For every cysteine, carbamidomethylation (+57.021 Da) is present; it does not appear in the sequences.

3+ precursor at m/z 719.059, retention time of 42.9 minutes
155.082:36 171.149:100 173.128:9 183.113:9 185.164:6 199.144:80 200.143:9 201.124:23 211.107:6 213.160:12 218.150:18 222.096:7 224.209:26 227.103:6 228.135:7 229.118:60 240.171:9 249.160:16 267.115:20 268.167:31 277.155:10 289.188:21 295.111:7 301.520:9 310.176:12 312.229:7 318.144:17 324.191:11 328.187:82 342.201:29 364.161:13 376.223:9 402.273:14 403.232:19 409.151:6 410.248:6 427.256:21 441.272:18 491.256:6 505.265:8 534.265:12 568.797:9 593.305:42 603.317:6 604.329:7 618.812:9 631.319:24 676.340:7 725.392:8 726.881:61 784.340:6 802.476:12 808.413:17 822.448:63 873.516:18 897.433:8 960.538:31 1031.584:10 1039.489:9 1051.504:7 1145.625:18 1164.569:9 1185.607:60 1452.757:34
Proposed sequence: VVEVLYPGLPEHPGHEIAAK
Certainty: almost certain
Modifications: none
Calculated mass: 2154.1473 Da
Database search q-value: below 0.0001
Neutral mass: 2154.155 Da
Stretches of unproven order: P7-L9, P10-H12, G14-E16, A19-K20
Ions assigned: 171.149 (a(2)), 328.187 (b(3)), 199.144 (b(2)), 822.448 (y(8)), 726.881 (y(14)^2), 229.118 (int VE), 1185.607 (y(11)), 593.305 (y(11)^2), 155.082 (int PG), 1452.757 (y(14)), 268.167 (int PGL), 342.201 (int EVL), 631.319 (int PGLPEH), 201.124 (y(2)-NH3), 289.188 (y(3)), 427.256 (b(4)), 441.272 (int VEVL), 218.150 (y(2)), 318.144 (int YPG), 808.413 (y(15)^2), 249.160 (int LY-CO), 402.273 (y(4)), 364.161 (int PEH), 534.265 (int PGHEI), 310.176 (b(3)-H2O), 213.160 (int VL), 324.191 (int EVL-H2O), 277.155 (int LY), 376.223 (int VLY), 505.265 (int EVLY), 725.392 (y(7)), 185.164 (int VL-CO), 227.103 (int PE), 211.107 (int VE-H2O)

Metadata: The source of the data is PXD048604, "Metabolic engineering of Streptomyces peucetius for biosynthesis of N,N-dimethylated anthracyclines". Species: Streptomyces peucetius subsp. caesius. The enzyme used for digestion was trypsin. Spectra were recorded on Q Exactive HF using HCD fragmentation.